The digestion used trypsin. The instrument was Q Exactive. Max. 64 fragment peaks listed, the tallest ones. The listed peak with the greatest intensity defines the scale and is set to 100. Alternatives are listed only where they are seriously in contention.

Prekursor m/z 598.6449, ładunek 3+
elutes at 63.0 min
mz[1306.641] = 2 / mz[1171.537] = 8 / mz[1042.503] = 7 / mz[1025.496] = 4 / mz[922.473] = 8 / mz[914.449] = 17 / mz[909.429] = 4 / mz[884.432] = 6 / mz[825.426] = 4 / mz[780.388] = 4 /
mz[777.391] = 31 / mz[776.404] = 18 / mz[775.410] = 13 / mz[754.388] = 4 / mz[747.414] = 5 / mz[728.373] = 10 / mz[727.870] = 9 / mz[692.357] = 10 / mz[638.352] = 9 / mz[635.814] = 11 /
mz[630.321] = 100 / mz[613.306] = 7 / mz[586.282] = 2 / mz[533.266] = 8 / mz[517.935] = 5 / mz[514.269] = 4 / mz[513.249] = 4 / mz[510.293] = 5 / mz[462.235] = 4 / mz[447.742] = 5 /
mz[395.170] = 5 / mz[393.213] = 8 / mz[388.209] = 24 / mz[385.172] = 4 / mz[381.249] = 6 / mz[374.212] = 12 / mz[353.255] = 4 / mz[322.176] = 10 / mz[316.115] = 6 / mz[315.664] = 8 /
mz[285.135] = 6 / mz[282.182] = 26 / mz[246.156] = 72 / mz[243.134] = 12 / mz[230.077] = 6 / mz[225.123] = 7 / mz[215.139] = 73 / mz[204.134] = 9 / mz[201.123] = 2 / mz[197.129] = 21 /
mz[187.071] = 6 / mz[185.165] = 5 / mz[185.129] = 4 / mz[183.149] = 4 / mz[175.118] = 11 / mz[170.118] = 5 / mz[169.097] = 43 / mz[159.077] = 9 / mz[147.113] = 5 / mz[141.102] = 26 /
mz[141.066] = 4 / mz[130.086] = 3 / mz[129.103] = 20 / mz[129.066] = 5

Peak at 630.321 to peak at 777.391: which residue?
The difference is 147.070, which corresponds to phenylalanine (F), residue mass 147.068.

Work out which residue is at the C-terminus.
Arginine, R.

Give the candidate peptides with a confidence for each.
1. ELPALVEQHFPATDAR	99%

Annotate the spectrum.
{"175.118": "y1", "246.156": "y2", "462.235": "y4", "533.266": "y5", "630.321": "y6", "315.664": "y6++", "777.391": "y7", "914.449": "y8", "1042.503": "y9", "1171.537": "y10", "586.282": "y10++", "635.814": "y11++", "692.357": "y12++", "727.870": "y13++", "776.404": "y14++", "517.935": "y14+++", "243.134": "b2", "613.306": "y6-NH3", "1025.496": "y9-NH3", "513.249": "y9-NH3++", "225.123": "b2-H2O", "322.176": "b3-H2O", "393.213": "b4-H2O", "215.139": "a2", "141.102": "internal PA-CO", "159.077": "internal DA-CO", "169.097": "internal PA", "185.129": "internal AL", "187.071": "internal DA", "282.182": "internal LPA", "285.135": "internal HF", "381.249": "internal PALV", "385.172": "internal PATD", "395.170": "internal EQH", "510.293": "internal PALVE", "638.352": "internal PALVEQ", "728.373": "y13++ iso1"}